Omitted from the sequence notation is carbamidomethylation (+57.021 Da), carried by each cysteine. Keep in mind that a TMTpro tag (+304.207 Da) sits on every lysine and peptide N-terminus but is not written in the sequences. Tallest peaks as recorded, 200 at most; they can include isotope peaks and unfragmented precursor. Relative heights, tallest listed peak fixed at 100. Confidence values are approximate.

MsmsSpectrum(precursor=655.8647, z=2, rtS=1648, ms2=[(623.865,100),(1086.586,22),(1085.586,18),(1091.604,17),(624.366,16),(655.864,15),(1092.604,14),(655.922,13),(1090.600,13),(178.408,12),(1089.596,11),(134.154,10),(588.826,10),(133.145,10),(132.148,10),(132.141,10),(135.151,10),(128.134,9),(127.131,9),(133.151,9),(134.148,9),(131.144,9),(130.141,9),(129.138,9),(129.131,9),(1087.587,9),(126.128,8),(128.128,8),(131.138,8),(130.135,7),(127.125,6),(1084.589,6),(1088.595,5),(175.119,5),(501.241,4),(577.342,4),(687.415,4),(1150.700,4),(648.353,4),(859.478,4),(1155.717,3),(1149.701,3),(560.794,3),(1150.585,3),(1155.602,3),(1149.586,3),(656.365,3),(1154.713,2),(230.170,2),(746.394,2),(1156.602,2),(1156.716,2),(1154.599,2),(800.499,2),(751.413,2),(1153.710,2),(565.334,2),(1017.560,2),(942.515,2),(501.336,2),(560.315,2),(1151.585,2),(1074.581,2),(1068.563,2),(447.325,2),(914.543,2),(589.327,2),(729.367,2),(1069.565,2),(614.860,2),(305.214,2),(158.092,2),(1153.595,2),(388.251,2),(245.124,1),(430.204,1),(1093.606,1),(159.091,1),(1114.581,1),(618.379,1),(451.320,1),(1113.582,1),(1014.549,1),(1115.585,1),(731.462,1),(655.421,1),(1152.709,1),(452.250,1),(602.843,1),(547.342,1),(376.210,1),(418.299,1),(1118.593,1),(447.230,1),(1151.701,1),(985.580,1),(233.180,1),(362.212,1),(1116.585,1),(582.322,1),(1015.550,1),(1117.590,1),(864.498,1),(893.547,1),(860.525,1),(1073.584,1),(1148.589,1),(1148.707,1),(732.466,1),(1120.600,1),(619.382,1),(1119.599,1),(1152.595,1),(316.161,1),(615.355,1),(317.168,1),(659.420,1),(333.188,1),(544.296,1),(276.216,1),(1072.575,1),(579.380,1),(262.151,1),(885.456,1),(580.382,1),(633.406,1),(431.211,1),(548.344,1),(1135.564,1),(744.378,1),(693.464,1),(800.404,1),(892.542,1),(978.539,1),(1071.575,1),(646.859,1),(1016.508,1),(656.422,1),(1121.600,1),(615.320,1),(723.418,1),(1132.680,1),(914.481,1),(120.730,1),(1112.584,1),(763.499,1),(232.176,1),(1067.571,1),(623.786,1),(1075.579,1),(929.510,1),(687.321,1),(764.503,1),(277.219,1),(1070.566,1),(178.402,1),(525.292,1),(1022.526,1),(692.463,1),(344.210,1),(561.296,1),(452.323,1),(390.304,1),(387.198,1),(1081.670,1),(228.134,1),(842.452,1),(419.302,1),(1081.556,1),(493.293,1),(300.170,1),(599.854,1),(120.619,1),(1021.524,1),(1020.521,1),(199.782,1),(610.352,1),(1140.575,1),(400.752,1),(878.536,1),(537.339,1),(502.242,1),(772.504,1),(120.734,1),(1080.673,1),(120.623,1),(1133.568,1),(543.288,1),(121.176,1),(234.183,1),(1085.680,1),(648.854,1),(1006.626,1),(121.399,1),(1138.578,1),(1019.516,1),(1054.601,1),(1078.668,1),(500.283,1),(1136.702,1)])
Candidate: M[Oxidation]LWLNASR (prob. 85%)
PTMs: oxidation on M1
Chemical formula: C52[13C]7H96N14[15N]2O15S
Explained intensity: 55%
Backbone bonds with an ion: 7 of 7
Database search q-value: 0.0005
Species: Homo sapiens
Neutral mass: 1309.715 Da
Termini: one end was not made by the enzyme
Assignments: parent-CH4SO++ at 623.865, parent-CH4SO++ isotope at 624.366, parent++ at 655.864, reporter at 134.154, reporter at 133.145, reporter at 132.148, reporter at 132.141, reporter at 135.151, reporter at 128.134, reporter at 127.131, reporter at 133.151, reporter at 134.148, reporter at 131.144, reporter at 130.141, reporter at 129.138, reporter at 129.131, reporter at 126.128, reporter at 128.128, reporter at 131.138, reporter at 130.135, reporter at 127.125, y1 at 175.119, b3-CH4SO at 687.415, y7 at 859.478, parent++ isotope at 656.365, y6 at 746.394, b4-CH4SO at 800.499, b3 at 751.413, b2 at 565.334, b2-CH4SO at 501.336, y5 at 560.315, b5-CH4SO at 914.543, y6-NH3 at 729.367, cleaved tag at 305.214, y1-NH3 at 158.092, y2-NH3 at 245.124, y4-NH3 at 430.204, Imm-W at 159.091, b1 at 452.250, b7-H2O at 1118.593, y4 at 447.230, b6-CH4SO at 985.580, b4 at 864.498, b7-H2O 2nd isotope at 1120.600, b7-H2O isotope at 1119.599, y3-NH3 at 316.161, y3 at 333.188, y2 at 262.151, y4-NH3 isotope at 431.211, b5 at 978.539, parent-H2O++ at 646.859, b7-H2O 3rd isotope at 1121.600, a3 at 723.418, y7-NH3 at 842.452, a2 at 537.339, y5-NH3 at 543.288

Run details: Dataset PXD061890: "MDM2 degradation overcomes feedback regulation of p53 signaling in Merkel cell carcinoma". Sampled organism(s): Homo sapiens. The protease here was trypsin. Instrument and fragmentation method: Orbitrap Fusion Lumos, HCD.